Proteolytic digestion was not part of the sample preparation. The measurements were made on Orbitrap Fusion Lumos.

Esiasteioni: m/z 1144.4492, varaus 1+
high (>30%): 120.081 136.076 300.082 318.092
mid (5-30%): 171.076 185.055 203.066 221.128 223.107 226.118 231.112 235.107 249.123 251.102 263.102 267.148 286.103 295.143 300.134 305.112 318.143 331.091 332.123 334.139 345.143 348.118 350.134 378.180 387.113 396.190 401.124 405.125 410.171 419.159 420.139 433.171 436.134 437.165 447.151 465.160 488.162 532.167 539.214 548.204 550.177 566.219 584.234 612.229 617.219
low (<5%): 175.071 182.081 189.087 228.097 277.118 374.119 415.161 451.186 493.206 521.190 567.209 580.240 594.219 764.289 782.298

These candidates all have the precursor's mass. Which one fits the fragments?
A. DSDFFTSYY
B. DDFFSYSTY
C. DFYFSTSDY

Candidate A, DSDFFTSYY.

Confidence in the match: 99%
Peak identities: {"120.081": "Imm-F", "136.076": "Imm-Y", "175.071": "a2", "182.081": "y1", "203.066": "b2", "318.092": "b3", "332.123": "SDF-H2O internal", "345.143": "y2", "350.134": "SDF internal", "378.180": "FFT-H2O internal", "396.190": "FFT internal", "410.171": "DFF internal", "437.165": "a4", "447.151": "b4-H2O", "465.160": "b4", "584.234": "a5", "594.219": "b5-H2O", "612.229": "b5", "782.298": "b7-H2O"}